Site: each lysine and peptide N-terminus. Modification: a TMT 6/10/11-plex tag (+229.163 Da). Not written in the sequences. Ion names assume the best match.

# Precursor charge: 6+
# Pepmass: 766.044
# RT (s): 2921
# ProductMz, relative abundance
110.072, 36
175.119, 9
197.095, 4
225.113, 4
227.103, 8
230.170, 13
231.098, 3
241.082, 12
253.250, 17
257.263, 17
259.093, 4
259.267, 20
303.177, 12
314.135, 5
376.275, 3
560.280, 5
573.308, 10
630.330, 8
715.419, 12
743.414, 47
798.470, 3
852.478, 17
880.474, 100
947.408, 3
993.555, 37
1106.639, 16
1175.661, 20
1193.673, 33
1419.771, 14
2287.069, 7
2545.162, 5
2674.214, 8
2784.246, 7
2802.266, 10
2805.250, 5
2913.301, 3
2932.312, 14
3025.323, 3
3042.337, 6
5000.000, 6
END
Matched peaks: imm H (110.072) | y1 (175.119) | internal PE (227.103) | cleaved tag (230.170) | internal EE-CO (231.098) | internal EE-H2O (241.082) | internal EE (259.093) | y2 (303.177) | internal SPE (314.135) | y4 (560.280) | b3 (573.308) | b4 (630.330) | a5 (715.419) | b5 (743.414) | a6 (852.478) | b6 (880.474) | y7 (947.408) | b7 (993.555) | b8 (1106.639) | b9-H2O (1175.661) | b9 (1193.673) | b11 (1419.771) | y16 (2287.069) | y20-H2O (2784.246) | y20 (2802.266) | y21-H2O (2913.301) | y22-NH3 (3042.337)
Candidate sequences: {"VEDGLHIISPELQEEEEQSHSQRKEEEEEEQEQR": 0.90}
Intensity explained: 81%
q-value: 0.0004
Residues whose order the peaks leave open: V1-D3, P10-E11, L12-E14, E15-Q18, S19-E27, Q31-E32

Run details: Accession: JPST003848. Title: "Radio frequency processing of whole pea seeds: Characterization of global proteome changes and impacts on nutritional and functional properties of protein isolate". The sample was obtained from Lathyrus oleraceus subsp. oleraceus. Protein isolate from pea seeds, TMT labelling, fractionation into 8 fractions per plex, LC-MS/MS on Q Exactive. Recorded for this sample: material: seed protein isolate. Protein cleavage by trypsin. Source instrument: Q Exactive.